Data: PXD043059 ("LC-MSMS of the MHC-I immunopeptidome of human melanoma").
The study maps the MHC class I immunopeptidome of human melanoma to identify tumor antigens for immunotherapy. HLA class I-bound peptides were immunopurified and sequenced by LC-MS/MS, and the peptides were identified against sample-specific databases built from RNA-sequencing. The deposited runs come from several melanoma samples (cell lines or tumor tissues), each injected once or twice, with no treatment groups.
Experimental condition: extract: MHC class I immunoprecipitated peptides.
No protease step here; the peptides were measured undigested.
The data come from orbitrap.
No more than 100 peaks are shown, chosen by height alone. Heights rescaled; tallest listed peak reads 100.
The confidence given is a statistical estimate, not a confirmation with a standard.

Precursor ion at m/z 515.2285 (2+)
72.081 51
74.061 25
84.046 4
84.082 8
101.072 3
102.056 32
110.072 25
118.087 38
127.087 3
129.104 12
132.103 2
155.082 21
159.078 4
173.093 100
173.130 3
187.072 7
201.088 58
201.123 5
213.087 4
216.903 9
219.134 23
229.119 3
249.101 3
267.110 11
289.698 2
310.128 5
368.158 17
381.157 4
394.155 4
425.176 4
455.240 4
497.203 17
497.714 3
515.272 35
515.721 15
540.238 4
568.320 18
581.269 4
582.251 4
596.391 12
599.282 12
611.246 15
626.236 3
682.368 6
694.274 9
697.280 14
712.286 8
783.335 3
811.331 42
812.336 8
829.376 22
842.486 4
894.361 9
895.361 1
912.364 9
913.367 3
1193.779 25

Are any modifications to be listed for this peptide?
No modifications to list.

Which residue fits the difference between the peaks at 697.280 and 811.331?
A residue mass of 114.043, that of asparagine (N), matches the observed gap of 114.051.

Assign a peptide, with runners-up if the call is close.
AETEHENTV
ID confidence: 99%
Alternatives: nothing close

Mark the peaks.
118.09 y1; 219.13 y2; 599.28 y5; 829.38 y7; 201.09 b2; 697.28 b6; 811.33 b7; 912.36 b8; 201.12 y2-H2O; 581.27 y5-H2O; 582.25 y5-NH3; 894.36 b8-H2O; 173.09 a2; 783.34 a7; 249.10 int. EH-H2O; 267.11 int. EH; 368.16 int. TEH; 497.20 int. ETEH; 72.08 V immonium; 74.06 T immonium; 84.05 E-H2O immonium; 102.06 E immonium; 110.07 H immonium; 812.34 b7 13C; 895.36 b8-H2O 13C; 913.37 b8 13C

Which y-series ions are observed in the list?
y1, y2, y5 and y7.

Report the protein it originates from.
Outer dense fiber protein 2 (ODF2, Q5BJF6), residues 170 to 178.